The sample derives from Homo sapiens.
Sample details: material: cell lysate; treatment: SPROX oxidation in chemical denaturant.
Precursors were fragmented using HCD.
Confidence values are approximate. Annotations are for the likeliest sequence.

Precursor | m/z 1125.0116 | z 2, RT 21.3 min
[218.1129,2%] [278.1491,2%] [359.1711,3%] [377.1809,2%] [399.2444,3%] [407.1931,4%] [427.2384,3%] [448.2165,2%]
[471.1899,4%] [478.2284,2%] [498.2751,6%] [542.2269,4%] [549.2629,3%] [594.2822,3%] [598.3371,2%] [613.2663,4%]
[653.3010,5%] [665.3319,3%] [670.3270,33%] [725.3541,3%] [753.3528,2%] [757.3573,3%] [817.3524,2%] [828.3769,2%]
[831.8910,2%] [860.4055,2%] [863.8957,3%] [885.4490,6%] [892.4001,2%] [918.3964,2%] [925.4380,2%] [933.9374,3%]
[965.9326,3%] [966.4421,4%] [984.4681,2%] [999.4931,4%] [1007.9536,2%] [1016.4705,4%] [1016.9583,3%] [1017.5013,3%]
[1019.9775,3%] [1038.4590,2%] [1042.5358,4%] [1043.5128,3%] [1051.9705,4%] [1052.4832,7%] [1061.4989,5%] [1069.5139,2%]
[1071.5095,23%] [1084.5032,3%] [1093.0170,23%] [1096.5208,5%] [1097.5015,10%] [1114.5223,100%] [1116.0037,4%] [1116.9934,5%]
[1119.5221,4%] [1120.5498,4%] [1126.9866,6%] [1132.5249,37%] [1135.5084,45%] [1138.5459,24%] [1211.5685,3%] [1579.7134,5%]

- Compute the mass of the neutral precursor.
  Evaluating 2 × (m/z − 1.00728) gives 2248.009 Da.

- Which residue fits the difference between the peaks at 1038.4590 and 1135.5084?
  It works out to 97.0494, which fits proline (P) (residue mass 97.0528).

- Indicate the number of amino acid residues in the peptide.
  It contains 22 residues.

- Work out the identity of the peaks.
  218.1129 y2, 594.2822 y6, 665.3319 y7, 1038.4590 y10, 1135.5084 y11, 1579.7134 y15, 427.2384 b4, 498.2751 b5, 670.3270 b7, 757.3573 b8, 885.4490 b9, 999.4931 b10, 1114.5223 b11, 1211.5685 b12, 828.3769 b16^2, 863.8957 b17^2, 892.4001 b18^2, 965.9326 b19^2, 1016.4705 b20^2, 1051.9705 b21^2, 448.2165 y4-H2O, 1071.5095 y11-CH4SO, 653.3010 b7-NH3, 1096.5208 b11-H2O, 1097.5015 b11-NH3, 549.2629 b11-NH3^2, 1007.9536 b20-NH3^2, 399.2444 a4, 1093.0170 p-CH4SO^2, 1116.0037 p-H2O^2, 377.1809 AGFT internal, 471.1899 PPM(+15.99)E internal, 542.2269 PPM(+15.99)EA internal, 613.2663 PPM(+15.99)EAA internal, 966.4421 b19^2+i

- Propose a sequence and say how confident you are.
  1. RGNVAGDSKNDPPM(+15.99)EAAGFTAQ | near certain

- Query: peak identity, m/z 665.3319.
  m/z 665.3319 is labelled y7, which refers to the last 7 residues (AAGFTAQ), charge 1+.

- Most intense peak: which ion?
  The ion b11 accounts for m/z 1114.5223: the first 11 residues (RGNVAGDSKND), charge 1+.

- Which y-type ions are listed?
  y2, y6, y7, y10, y11 and y15.